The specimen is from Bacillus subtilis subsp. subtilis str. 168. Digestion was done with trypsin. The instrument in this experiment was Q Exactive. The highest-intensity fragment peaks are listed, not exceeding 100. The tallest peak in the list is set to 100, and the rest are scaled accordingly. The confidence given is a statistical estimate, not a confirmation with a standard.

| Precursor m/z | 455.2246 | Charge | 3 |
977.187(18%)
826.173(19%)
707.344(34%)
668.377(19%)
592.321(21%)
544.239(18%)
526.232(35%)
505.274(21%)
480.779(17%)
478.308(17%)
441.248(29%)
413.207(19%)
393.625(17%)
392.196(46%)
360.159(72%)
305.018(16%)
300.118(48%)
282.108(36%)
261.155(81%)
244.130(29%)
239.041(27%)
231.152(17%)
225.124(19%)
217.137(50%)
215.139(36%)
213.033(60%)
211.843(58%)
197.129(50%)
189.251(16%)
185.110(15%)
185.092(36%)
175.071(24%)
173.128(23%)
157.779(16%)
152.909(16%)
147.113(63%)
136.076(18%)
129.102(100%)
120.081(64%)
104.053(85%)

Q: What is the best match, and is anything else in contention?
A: MLDPSIDSLMNK
ID confidence: 0.99

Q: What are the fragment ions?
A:
104.053	immonium M
129.102	y1-H2O
147.113	y1
217.137	a2
244.130	y2-NH3
261.155	y2
282.108	internal DPS-H2O
300.118	internal DPS
360.159	b3
392.196	y3
505.274	y4
526.232	b5-H2O
544.239	b5
592.321	y5
707.344	y6